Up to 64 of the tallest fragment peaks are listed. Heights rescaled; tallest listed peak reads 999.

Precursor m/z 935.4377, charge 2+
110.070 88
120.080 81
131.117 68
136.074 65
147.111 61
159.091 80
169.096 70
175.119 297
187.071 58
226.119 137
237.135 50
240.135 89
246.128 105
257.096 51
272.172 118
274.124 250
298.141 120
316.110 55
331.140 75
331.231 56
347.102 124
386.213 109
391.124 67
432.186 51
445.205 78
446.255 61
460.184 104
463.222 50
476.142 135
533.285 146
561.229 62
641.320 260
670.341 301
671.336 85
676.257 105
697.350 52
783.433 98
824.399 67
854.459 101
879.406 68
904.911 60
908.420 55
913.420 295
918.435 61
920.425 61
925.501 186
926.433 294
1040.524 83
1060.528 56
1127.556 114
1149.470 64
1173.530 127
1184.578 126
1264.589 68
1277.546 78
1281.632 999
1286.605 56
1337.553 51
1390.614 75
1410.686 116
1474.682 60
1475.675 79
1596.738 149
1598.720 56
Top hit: LC[Carbamidomethyl]GEEPGSDAALHFNPR
Certainty: firm, 99%
Modified residues: carbamidomethylation on C2
Elemental formula: C79H120N24O27S
Theoretical neutral mass: 1868.8475 Da
Mass error: +7.1 ppm
Matched intensity: 61%
Cleavages seen: 15 of 16
Measured neutral mass: 1868.861 Da
Termini: one end was not made by the enzyme
Residues the ladder does not order: L1-C2
Fragment assignments:
H immonium	110.07
F immonium	120.08
y1	175.12
int(GE)	187.07
a2	246.13
y2	272.17
b2	274.12
b3	331.14
int(C[Carbamidomethyl]GE)	347.10
y3	386.21
b4	460.18
int(C[Carbamidomethyl]GEE)	476.14
y4	533.29
y12 2+	641.32
y5	670.34
y6	783.43
y7	854.46
y8	925.50
prec-H2O 2+	926.43
y9	1040.52
y10	1127.56
y11	1184.58
y12-NH3	1264.59
y12	1281.63
y13	1410.69
y15	1596.74

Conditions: The sample analysed here came from Bos taurus. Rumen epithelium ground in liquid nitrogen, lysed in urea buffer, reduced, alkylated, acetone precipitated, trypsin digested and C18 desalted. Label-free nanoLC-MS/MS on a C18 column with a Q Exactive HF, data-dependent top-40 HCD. Sample conditions: strain: Holstein; material: rumen epithelium. Digest: trypsin. The mass spectrometer used was Q Exactive HF, with HCD as the fragmentation method.